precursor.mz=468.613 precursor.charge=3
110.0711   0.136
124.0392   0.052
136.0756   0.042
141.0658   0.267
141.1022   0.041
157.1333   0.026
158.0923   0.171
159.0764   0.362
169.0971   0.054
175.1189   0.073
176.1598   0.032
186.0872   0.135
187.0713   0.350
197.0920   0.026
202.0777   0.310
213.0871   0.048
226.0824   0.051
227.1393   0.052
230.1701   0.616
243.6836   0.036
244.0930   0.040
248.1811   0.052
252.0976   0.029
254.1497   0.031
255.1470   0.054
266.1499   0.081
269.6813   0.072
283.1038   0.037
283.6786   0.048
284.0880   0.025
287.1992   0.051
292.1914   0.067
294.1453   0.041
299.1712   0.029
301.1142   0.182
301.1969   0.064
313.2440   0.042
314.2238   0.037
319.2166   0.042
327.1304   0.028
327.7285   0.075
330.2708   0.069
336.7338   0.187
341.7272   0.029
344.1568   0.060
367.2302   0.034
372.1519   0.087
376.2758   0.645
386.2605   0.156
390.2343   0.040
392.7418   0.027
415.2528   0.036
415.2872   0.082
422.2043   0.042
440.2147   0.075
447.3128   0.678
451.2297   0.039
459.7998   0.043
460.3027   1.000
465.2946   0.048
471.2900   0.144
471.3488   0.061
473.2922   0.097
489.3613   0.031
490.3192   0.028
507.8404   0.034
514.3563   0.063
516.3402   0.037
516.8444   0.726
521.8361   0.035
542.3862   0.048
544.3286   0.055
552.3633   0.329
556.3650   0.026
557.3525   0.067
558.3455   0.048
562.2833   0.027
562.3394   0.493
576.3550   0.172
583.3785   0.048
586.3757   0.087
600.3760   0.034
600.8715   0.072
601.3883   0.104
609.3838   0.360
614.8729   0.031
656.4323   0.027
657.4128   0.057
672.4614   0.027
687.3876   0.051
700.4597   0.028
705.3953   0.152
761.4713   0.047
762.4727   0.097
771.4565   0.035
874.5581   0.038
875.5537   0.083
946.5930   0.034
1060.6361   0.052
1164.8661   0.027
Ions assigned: NA-CO internal = 158.0923; a2 = 159.0764; NA internal = 186.0872; b2 = 187.0713; EN-H2O internal = 226.0824; tag ion = 230.1701; EN internal = 244.0930; b3-H2O = 283.1038; b3-NH3 = 284.0880; NAL internal = 299.1712; b3 = 301.1142; a4 = 344.1568; b4 = 372.1519; y1 = 376.2758; y2 = 447.3128; y4^2+ = 460.3027; LK[TMT6plex] internal = 471.3488; K[TMT6plex]D internal = 473.2922; y5-H2O^2+ = 507.8404; y5^2+ = 516.8444; ALK[TMT6plex] internal = 542.3862; y3-H2O = 544.3286; y6^2+ = 552.3633; y3 = 562.3394; LK[TMT6plex]D internal = 586.3757; y7-H2O^2+ = 600.3760; y7-NH3^2+ = 600.8715; y7^2+ = 609.3838; NALK[TMT6plex] internal = 656.4323; ALK[TMT6plex]D internal = 657.4128
Suggested sequence: GENALK[TMT6plex]DAK[TMT6plex] - very strong, 99%
Elemental formula: C55[13C]8H108N14[15N]2O19
Calculated mass: 1402.8186 Da
Backbone bonds with an ion: 7 of 8
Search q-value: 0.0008

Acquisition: Biological source: Chryseobacterium sp. P567. Recorded for this sample: strain: WX1; material: cells; time: 24 h; medium: doxycycline degradation medium. The sample was digested using trypsin. Mass spectrometer Orbitrap Exploris 480, fragmentation HCD.